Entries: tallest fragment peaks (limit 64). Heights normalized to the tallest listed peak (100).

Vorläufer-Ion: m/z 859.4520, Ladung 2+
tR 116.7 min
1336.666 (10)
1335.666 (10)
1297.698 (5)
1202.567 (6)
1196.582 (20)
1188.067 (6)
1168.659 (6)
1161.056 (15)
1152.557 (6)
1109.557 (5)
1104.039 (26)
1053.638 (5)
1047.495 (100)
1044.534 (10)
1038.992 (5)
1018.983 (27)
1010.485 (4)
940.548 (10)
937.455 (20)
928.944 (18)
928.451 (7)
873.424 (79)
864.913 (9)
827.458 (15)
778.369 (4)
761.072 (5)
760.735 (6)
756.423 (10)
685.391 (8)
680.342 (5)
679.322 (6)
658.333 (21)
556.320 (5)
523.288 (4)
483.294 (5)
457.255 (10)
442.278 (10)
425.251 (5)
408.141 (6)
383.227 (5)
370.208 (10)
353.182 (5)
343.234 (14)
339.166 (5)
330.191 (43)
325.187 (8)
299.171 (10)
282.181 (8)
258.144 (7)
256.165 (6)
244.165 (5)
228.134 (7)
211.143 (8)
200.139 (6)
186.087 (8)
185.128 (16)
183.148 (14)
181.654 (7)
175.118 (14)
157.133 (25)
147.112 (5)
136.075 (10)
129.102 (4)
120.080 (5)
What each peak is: y1 +K at 147.112; y3 +PV at 343.234; y7 at 685.391; y8 +A at 756.423; y9 +A at 827.458; y10 +L at 940.548; y11 +L at 1053.638; y12 +D at 1168.659; y13 +E at 1297.698; b3 +TGV at 258.144; b7 at 778.369; y1-18 at 129.102; y8-17^2+ at 370.208; b8-18 at 873.424; int. AGV at 228.134; int. LAA at 256.165; int. AAGV at 299.171; int. YED at 408.141; Imm-Y at 136.075
Interpretation: TGVYEDLLAAGVADPVK (confidence 99%)
Mods: none; Chemical formula: C77H124N18O26; Backbone bonds with an ion: 10 of 16; From protein: Chaperonin GroEL 2 (groEL2, P9WPE7); Measured neutral mass: 1716.889 Da; Order not shown by the fragments: T1-V3, G11-D14, P15-V16

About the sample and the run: Taxon: Mycobacterium tuberculosis H37Rv. The peptides result from digestion with trypsin. Acquired on Orbitrap Eclipse.